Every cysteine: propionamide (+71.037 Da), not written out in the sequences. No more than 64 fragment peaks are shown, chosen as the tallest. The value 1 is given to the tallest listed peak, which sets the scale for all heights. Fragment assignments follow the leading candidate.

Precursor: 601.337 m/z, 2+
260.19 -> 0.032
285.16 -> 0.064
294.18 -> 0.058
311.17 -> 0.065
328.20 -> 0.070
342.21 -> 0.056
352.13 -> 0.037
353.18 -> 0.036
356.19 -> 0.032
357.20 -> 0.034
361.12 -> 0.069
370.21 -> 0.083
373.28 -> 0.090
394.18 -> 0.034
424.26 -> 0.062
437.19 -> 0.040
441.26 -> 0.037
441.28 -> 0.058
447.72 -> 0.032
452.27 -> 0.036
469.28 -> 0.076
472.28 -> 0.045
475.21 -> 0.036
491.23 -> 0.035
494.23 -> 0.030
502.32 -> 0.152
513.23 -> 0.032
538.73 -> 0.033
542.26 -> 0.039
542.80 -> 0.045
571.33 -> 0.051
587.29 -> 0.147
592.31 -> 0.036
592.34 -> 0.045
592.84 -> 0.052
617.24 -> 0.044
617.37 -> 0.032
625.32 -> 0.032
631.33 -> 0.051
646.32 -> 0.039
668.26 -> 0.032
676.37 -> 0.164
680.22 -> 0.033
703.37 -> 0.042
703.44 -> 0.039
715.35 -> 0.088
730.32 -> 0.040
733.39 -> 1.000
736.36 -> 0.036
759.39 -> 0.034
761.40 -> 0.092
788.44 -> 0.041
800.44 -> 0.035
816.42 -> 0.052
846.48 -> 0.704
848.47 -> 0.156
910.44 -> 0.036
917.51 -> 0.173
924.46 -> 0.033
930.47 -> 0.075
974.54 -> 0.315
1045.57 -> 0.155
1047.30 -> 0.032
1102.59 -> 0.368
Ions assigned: {"260.19": "y2 +LK", "373.28": "y3 +L", "502.32": "y4 +E", "676.37": "y5 +C", "733.39": "y6 +G", "846.48": "y7 +I", "917.51": "y8 +A", "974.54": "y9 +G", "1045.57": "y10 +A", "1102.59": "y11 +G", "285.16": "b4", "356.19": "b5 +A", "469.28": "b6 +I", "542.80": "y11-H2O^2", "924.46": "b10-H2O", "328.20": "a5", "441.28": "a6"}
Candidate peptides:
- VGAGAIGCELLK (confidence 0.99)
Formula: C52H92N14O16S; Cleavages seen: 10 of 11; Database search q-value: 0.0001; Peptide ends: one end was not made by the enzyme; Residues whose order the peaks leave open: L11-K12

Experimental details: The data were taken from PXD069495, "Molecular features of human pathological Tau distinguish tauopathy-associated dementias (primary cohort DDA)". Sample from Homo sapiens. Conditions of this sample: material: cerebral cortex; clinical group: Alzheimer disease; extract: sarkosyl-insoluble fraction. enzyme=trypsin. Instrument of acquisition: timsTOF Pro.